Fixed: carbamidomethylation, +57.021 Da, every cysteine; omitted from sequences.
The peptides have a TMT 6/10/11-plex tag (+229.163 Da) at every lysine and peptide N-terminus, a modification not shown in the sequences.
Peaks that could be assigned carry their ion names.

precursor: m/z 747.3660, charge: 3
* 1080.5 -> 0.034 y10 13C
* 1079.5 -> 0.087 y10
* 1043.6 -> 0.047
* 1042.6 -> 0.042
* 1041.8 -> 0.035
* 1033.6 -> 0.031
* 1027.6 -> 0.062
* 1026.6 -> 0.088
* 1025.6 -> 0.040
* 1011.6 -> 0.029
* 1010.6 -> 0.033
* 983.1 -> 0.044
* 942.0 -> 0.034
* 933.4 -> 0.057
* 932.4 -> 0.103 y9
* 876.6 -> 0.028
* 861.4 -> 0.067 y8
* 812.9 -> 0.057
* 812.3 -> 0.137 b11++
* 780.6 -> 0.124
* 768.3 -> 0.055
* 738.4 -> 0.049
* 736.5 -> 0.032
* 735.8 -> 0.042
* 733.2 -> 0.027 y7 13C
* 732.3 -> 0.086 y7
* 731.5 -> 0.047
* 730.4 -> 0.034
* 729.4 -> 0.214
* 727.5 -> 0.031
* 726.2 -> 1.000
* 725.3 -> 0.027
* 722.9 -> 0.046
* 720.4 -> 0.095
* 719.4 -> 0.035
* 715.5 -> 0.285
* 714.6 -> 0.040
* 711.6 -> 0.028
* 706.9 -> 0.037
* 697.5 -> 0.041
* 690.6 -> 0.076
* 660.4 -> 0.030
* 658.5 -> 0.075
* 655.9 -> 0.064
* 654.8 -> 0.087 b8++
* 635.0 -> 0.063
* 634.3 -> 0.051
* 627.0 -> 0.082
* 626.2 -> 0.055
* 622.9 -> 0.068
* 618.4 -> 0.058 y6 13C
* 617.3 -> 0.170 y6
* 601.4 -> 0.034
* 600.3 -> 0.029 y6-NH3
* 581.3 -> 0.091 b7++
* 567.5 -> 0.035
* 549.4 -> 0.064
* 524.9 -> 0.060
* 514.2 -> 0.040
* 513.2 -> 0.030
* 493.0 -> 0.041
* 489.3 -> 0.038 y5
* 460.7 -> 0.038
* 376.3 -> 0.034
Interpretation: REEM[Oxidation]EQLFAEDQGGVTR
Chance of being right: 99%
Modifications: oxidation on M4
Precursor mass error: +0.9 ppm
Bond coverage: 6 of 16
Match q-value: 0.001

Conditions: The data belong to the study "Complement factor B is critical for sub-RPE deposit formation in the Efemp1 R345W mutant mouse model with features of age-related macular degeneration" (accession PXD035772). Derived from Mus musculus. Whole eyes minus lens; reduction, alkylation, ethanol-chloroform precipitation, trypsin digestion, TMT11 labelling, pooled, high-pH reversed-phase fractionation into 12 fractions, SPS-MS3 on Orbitrap Fusion Lumos. The peptides result from digestion with trypsin. Mass spectrometer Orbitrap Fusion Lumos, fragmentation CID. Fragment m/z values are accurate only to about 0.5.